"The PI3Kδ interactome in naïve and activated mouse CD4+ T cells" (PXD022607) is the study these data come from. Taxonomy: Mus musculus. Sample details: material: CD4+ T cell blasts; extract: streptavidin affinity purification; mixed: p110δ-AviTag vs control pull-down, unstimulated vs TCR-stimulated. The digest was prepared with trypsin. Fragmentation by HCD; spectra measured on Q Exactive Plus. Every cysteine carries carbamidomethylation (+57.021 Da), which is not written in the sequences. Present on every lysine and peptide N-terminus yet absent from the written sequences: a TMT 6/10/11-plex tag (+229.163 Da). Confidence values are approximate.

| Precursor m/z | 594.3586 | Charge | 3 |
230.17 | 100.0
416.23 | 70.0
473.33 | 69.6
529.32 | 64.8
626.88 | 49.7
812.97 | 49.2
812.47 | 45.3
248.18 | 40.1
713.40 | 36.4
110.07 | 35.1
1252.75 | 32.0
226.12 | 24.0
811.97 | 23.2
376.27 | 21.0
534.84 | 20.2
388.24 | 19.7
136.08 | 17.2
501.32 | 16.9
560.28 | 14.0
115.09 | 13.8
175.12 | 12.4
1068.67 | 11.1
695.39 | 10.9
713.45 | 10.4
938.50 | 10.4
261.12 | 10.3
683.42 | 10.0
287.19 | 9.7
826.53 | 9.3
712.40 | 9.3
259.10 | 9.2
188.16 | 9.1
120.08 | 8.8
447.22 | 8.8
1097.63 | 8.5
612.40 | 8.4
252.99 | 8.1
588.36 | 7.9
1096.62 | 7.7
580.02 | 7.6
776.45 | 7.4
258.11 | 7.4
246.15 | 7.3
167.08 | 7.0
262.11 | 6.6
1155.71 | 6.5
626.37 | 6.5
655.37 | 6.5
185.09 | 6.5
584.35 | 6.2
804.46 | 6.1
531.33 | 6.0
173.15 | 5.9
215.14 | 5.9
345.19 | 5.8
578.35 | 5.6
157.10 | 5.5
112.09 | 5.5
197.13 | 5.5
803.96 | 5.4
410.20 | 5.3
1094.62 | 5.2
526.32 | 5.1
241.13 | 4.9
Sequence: GEIPSPQLTRPK (prob. 0.99)
Molecular formula: C74[13C]8H139N19[15N]2O22
Calculated mass: 1780.0613 Da
Precursor mass error: -4.1 ppm
Bond coverage: 8 of 11
Taxon: Mus musculus
Observed mass: 1780.054 Da
Ion assignments: R-NH3 immonium = 112.09; internal PS-CO = 157.10; internal PS-H2O = 167.08; internal PS = 185.09; internal LT-H2O = 197.13; internal LT = 215.14; internal PQ = 226.12; intact tag = 230.17; b1 = 287.19; y1 = 376.27; a2 = 388.24; internal PSPQ = 410.20; b2 = 416.23; y2 = 473.33; a3 = 501.32; y7-NH3++ = 526.32; b3 = 529.32; y7++ = 534.84; y8++ = 578.35; precursor-H2O+++ = 588.36; y3-NH3 = 612.40; b4 = 626.37; y9++ = 626.88; y10++ = 683.42; b5-H2O = 695.39; b5 = 713.40; y4-NH3 = 713.45; y5-NH3 = 826.53; b7 = 938.50; y7 = 1068.67; y8 = 1155.71; y9 = 1252.75